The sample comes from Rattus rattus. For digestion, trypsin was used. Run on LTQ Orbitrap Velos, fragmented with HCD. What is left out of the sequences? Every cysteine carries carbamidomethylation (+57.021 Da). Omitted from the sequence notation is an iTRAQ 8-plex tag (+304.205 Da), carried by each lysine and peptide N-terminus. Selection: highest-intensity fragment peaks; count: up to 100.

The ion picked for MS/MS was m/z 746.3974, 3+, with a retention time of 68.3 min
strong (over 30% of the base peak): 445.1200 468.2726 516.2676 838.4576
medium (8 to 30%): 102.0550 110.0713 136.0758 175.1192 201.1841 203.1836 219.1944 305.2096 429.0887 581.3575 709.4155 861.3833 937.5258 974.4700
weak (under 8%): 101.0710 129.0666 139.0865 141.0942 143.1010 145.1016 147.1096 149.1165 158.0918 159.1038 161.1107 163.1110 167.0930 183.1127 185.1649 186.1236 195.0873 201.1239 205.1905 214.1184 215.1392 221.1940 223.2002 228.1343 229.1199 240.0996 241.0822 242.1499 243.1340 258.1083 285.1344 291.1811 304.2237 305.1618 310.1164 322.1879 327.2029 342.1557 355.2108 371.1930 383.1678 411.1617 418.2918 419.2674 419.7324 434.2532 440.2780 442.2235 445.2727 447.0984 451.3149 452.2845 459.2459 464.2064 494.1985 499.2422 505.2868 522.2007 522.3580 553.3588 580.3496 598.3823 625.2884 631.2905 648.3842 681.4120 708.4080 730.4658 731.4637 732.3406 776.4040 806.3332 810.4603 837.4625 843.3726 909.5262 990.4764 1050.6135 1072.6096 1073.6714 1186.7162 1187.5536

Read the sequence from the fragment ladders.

The precursor m/z of 746.3974 at charge 3+ translates to a neutral mass of 2236.170 Da.

Reading the y ions from the C-terminus, with water plus a proton (19.018) as the start:
y1 175.1192: +156.1014 = R
y2 322.1879: +147.0687 = F
y3 459.2459: +137.0580 = H
y4 516.2676: +57.0217 = G
y5 631.2905: +115.0229 = D
y6 732.3406: +101.0501 = T
y7 861.3833: +129.0427 = E
y8 974.4700: +113.0867 = L/I
From the last y ion up to MH+: 1262.71 = a stretch of undetermined residues

b ladder from the N-terminus, baseline proton = 1.007:
b1 468.2726: +467.2653 = Y with the terminal +304.21
b2 581.3575: +113.0849 = L/I
b3 709.4155: +128.0580 = Q
b4 838.4576: +129.0421 = E
b5 937.5258: +99.0682 = V
b6 1050.6135: +113.0877 = L/I

Joining the ladders at b 1050.6135 and y 974.4700: 213.10 = a gap that may be N + V (this step gives no order)

Partial sequence: YLQEVL<gap 213.10>LETDGHFR. Leu and Ile weigh the same, so both are written L.

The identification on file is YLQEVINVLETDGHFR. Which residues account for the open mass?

- NV: calculated 213.111, observed 213.10
Whole peptide: calculated 2236.179 Da, measured 2236.170.

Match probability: 99%
Matched peaks:
838.4576  b4
468.2726  b1
516.2676  y4
709.4155  b3
581.3575  b2
110.0713  Imm-H
175.1192  y1
937.5258  b5
974.4700  y8
861.3833  y7
102.0550  Imm-E
136.0758  Imm-Y
305.2096  cleaved tag
195.0873  GH internal
732.3406  y6
228.1343  IN internal
440.2780  a1
186.1236  NV-CO internal
810.4603  a4
258.1083  QE internal
322.1879  y2
201.1239  EV-CO internal
499.2422  y4-NH3
215.1392  LE-CO internal
158.0918  y1-NH3
553.3588  a2
101.0710  Imm-Q
342.1557  GHF internal
243.1340  LE internal
242.1499  LQ internal
214.1184  NV internal
631.2905  y5
681.4120  a3
1050.6135  b6
327.2029  VIN internal
167.0930  GH-CO internal
229.1199  EV internal
305.1618  y2-NH3
442.2235  y3-NH3
459.2459  y3
909.5262  a5
285.1344  HF internal
843.3726  y7-H2O
371.1930  LQE internal
411.1617  TDGH internal
310.1164  DGH internal
240.0996  QE-H2O internal